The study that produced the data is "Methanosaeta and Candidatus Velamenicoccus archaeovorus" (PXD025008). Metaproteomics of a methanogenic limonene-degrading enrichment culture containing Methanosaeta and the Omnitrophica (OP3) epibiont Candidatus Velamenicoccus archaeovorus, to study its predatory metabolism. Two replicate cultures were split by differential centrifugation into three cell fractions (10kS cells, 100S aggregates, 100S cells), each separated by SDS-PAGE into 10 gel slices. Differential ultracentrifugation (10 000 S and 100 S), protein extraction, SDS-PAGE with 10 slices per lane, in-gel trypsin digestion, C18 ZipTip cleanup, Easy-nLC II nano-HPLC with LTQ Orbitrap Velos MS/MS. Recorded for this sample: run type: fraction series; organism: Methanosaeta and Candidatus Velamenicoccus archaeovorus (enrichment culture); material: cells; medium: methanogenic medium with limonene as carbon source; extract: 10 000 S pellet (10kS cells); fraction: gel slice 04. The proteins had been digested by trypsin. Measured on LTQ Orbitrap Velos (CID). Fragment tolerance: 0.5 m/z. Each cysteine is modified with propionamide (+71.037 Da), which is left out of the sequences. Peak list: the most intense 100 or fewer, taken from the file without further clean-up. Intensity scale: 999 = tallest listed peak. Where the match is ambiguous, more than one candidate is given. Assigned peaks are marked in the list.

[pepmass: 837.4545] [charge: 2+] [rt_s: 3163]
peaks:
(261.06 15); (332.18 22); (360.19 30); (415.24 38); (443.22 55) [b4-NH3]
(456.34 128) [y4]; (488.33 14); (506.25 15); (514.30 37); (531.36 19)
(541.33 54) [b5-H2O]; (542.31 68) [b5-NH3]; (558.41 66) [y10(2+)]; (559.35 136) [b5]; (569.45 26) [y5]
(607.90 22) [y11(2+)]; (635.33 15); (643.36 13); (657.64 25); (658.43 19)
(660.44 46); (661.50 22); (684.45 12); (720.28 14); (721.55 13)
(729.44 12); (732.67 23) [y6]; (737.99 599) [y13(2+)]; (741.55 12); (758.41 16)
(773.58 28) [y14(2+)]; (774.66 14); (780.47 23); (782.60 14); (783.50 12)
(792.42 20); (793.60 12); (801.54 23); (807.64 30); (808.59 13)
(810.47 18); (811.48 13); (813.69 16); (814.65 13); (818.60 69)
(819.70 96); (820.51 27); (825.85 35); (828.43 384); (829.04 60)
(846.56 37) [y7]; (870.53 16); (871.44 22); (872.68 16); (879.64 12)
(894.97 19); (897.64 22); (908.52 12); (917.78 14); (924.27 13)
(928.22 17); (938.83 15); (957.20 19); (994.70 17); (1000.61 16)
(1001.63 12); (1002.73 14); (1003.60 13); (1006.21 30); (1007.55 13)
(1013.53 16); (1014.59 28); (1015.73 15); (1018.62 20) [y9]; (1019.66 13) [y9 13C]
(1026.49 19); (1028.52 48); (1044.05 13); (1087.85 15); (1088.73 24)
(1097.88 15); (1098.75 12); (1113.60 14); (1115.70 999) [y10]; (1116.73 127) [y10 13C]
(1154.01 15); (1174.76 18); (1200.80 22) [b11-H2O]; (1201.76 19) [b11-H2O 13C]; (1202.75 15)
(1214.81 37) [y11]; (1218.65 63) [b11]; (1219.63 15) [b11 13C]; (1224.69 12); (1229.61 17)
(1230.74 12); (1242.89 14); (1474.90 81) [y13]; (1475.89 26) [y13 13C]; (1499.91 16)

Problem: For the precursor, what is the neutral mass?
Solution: Take the m/z, subtract 1.00728, multiply what remains by 2, and you get 1672.894 Da.

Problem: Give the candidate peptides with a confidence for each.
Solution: QAPYVPTANYIPAIR
Probability correct: 0.99

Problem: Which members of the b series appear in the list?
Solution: b5 and b11.

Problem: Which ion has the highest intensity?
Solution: What appears at m/z 1115.70 is y10, namely the last 10 residues (PTANYIPAIR), charge 1+.

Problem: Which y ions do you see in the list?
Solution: y4, y5, y6, y7, y9, y10, y11, y13 and y14.